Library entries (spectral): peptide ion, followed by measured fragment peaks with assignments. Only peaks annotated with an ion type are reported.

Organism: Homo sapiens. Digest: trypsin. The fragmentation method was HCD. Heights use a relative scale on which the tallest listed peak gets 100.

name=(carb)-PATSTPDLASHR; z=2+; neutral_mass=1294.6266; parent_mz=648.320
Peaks
(110.072 : 5) immonium H
(113.071 : 48) a1
(141.066 : 100) b1
(175.119 : 35) y1
(184.108 : 20) a2
(212.103 : 87) b2
(225.098 : 6) internal SH
(285.156 : 9) a3
(295.139 : 15) b3-H2O
(312.178 : 6) y2
(313.150 : 23) b3
(382.169 : 8) b4-H2O
(398.210 : 7) y7++
(399.209 : 7) y3
(470.247 : 11) y4
(583.330 : 46) y5
(698.355 : 6) y6
(778.383 : 5) y7-NH3
(795.411 : 66) y7
(896.458 : 16) y8
(983.491 : 20) y9
(1084.536 : 13) y10
(1155.575 : 6) y11
Confidence in the match: almost certain, 99%

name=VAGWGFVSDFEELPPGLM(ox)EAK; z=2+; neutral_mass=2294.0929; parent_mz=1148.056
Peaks
(120.081 : 3) immonium F
(129.102 : 3) y1-H2O
(147.112 : 2) y1
(159.091 : 14) immonium W
(171.113 : 4) b2
(216.113 : 3) internal GW-CO
(228.135 : 4) b3
(244.108 : 4) internal GW
(304.165 : 2) internal GFV
(372.167 : 3) internal AGWG
(386.218 : 3) a4
(414.211 : 3) b4
(471.234 : 4) b5
(494.229 : 3) y4
(590.306 : 8) a6
(618.303 : 10) b6
(697.386 : 7) y7-CH4SO
(717.364 : 3) b7
(761.380 : 4) y7
(794.440 : 44) y8-CH4SO
(840.422 : 4) y8-H2O
(858.438 : 100) y8
(907.521 : 2) y9-CH4SO
(971.509 : 11) y9
(1229.593 : 3) y11
Confidence in the match: almost certain, 99%